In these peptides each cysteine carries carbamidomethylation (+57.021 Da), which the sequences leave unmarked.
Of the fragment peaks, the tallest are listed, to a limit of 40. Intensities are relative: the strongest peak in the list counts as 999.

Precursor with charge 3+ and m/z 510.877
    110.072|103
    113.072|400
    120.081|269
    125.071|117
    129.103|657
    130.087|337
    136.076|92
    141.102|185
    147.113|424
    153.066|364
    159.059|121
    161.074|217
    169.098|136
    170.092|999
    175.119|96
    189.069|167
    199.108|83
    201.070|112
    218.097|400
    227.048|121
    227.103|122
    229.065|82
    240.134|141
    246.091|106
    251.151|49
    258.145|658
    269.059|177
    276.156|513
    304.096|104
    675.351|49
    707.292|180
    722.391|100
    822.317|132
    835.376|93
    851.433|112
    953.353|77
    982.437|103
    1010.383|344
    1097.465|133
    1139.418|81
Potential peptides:
* NMGMDFCRQDEK [confident, 99%]
Chemical formula: C60H95N19O22S3 | Theoretical neutral mass: 1529.6061 Da | Precursor neutral mass: 1529.609 Da
Peaks accounted for:
    110.072|103 [none]
    113.072|400 [none]
    120.081|269 [Imm-F]
    125.071|117 [none]
    129.103|657 [y1-H2O]
    130.087|337 [y1-NH3]
    136.076|92 [none]
    141.102|185 [none]
    147.113|424 [y1]
    153.066|364 [none]
    159.059|121 [none]
    161.074|217 [none]
    169.098|136 [none]
    170.092|999 [none]
    175.119|96 [none]
    189.069|167 [none]
    199.108|83 [none]
    201.070|112 [none]
    218.097|400 [a2]
    227.048|121 [none]
    227.103|122 [none]
    229.065|82 [b2-NH3]
    240.134|141 [none]
    246.091|106 [b2]
    251.151|49 [none]
    258.145|658 [y2-H2O]
    269.059|177 [none]
    276.156|513 [y2]
    304.096|104 [internal-GMD]
    675.351|49 [y5]
    707.292|180 [none]
    722.391|100 [none]
    822.317|132 [none]
    835.376|93 [y6]
    851.433|112 [none]
    953.353|77 [none]
    982.437|103 [y7]
    1010.383|344 [none]
    1097.465|133 [y8]
    1139.418|81 [none]

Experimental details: The biological material was derived from Homo sapiens. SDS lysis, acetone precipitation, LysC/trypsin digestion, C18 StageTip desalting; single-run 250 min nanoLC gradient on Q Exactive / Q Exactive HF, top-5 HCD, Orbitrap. Conditions of this sample: material: cell line; strain: HEYA8. Enzyme: trypsin. Note that fragmentation was by HCD.